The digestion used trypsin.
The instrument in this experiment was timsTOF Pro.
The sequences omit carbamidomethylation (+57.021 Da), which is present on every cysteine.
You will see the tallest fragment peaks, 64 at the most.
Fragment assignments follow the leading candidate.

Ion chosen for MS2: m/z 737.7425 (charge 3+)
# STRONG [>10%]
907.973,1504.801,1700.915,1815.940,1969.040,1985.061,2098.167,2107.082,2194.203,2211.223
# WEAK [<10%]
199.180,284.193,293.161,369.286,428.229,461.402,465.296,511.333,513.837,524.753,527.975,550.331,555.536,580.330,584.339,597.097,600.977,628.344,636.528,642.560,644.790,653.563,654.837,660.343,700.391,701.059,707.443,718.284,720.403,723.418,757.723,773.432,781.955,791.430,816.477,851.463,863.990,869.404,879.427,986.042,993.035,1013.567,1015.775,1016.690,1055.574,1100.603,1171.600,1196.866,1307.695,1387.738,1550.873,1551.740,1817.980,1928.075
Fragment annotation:
a(2): 199.180
b(3): 284.193
y(5)-H2O++: 293.161
b(5): 511.333
b(11)++: 550.331
y(6): 660.343
b(7): 707.443
y(7): 773.432
y(18)++: 907.973
y(20)++: 993.035
y(10): 1055.574
y(14)-H2O: 1387.738
y(15): 1504.801
y(17): 1700.915
y(19): 1928.075
y(20): 1985.061
y(21): 2098.167
precursor: 2211.223
Match: LIGLNPVVVHGGGPQIGDLLDK
Match confidence: probable, 90%
Mods: none
Formula: C100H167N27O29
Monoisotopic mass: 2210.2423 Da